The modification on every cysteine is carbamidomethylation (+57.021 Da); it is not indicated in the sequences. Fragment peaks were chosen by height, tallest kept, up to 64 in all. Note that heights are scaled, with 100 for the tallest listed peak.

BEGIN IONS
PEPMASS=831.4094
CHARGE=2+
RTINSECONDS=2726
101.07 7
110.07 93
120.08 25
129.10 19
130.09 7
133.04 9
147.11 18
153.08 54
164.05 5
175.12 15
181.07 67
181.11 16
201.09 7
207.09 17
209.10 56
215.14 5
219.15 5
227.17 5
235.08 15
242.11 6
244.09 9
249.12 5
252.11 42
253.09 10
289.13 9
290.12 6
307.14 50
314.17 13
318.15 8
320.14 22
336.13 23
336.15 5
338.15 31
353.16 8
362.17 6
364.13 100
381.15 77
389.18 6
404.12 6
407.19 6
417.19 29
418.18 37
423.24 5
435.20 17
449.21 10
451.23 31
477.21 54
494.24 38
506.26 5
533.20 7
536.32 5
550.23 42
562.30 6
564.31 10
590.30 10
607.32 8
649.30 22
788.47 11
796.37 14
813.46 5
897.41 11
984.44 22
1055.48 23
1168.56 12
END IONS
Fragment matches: {"Imm-Q": 101.07, "Imm-H": 110.07, "Imm-F": 120.08, "y1-H2O": 129.10, "y1-NH3": 130.09, "Imm-C(cam)": 133.04, "y1": 147.11, "a1": 153.08, "b1": 181.07, "internal-AE": 201.09, "internal-LI": 227.17, "internal-DQ": 244.09, "internal-TF": 249.12, "b2": 252.11, "y2-H2O": 289.13, "y2-NH3": 290.12, "y2": 307.14, "internal-AEL": 314.17, "internal-STF-H2O": 318.15, "internal-STF": 336.15, "a3": 353.16, "internal-FVD": 362.17, "b3": 381.15, "internal-DQC": 404.12, "internal-ASTF": 407.19, "y3-H2O": 417.19, "y3-NH3": 418.18, "y3": 435.20, "y7++": 449.21, "b4": 494.24, "y4-NH3": 533.20, "y4": 550.23, "b5": 607.32, "y5": 649.30, "y6": 796.37, "y7": 897.41, "y8": 984.44, "y9": 1055.48, "y10": 1168.56}
Proposed peptides: {"[+43.0058]-HAELIASTFVDQCK": "99%"}
Modified residues: carbamylation on the N-terminus | Monoisotopic mass: 1660.7879 Da | Explained intensity: 64% | Bond coverage: 13 of 13 | From protein: Ataxin-10 (ATXN10, Q9UBB4) | Protein's organism: Homo sapiens | Measured neutral mass: 1660.804 Da | Residues the ladder does not order: none

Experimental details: The sample was sourced from Homo sapiens. Recorded for this sample: clinical group: histologically normal; time: adult; material: CD4+ T cells; extract: basic reversed-phase peptide fractionation; method: basic reversed-phase fractionation, LTQ Orbitrap Velos; fraction: 12. The protease here was trypsin. The peptide ions were fragmented by HCD.